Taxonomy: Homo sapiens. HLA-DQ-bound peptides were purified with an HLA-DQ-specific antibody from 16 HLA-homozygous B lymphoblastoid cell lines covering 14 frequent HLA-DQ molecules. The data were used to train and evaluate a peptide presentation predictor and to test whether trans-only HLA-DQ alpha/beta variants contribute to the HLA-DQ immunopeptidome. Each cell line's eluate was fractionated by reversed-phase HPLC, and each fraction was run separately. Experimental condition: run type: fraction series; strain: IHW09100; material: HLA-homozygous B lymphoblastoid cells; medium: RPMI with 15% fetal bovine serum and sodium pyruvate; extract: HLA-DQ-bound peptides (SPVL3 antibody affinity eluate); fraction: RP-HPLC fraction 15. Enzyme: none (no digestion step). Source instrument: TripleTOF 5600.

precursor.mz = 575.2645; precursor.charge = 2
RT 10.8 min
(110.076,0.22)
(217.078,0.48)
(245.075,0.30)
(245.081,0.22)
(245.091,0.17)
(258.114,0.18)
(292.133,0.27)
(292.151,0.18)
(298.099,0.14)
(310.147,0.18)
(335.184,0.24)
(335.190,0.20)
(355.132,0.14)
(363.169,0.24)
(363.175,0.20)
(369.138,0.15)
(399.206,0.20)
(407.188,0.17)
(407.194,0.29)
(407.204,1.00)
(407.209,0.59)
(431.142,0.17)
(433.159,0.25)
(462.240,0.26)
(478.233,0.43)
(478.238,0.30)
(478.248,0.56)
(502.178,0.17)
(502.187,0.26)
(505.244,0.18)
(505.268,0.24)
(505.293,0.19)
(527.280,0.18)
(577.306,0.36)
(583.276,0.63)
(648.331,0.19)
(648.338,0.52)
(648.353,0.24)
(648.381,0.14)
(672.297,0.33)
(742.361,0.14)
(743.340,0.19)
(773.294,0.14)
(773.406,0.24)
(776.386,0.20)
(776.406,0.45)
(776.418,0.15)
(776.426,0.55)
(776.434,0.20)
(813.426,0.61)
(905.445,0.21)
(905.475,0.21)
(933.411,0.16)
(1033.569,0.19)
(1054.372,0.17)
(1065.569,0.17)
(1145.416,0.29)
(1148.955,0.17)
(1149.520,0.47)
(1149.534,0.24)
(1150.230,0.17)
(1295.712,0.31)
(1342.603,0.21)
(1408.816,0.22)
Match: DEEGAAVAPGHP
Conf.: very high
Mods: none | Mass error: +4.0 ppm | Cleavages seen: 8 of 11 | Protein: Choline/ethanolamine transporter FLVCR1 (FLVCR1, Q9Y5Y0) | Protein positions: 6-17 | Organism: Homo sapiens | Observed mass: 1148.514 Da | Stretches of unproven order: D1-E2, G10-P12
Peaks accounted for: a2 = 217.078 | b2 = 245.075 | y3 = 310.147 | internal-APGH = 363.175 | y4 = 407.204 | b4 = 431.142 | y5 = 478.238 | b5 = 502.178 | y6 = 577.306 | y7 = 648.353 | b7 = 672.297 | b8 = 743.340 | y9 = 776.406 | y10 = 905.445 | prec = 1149.520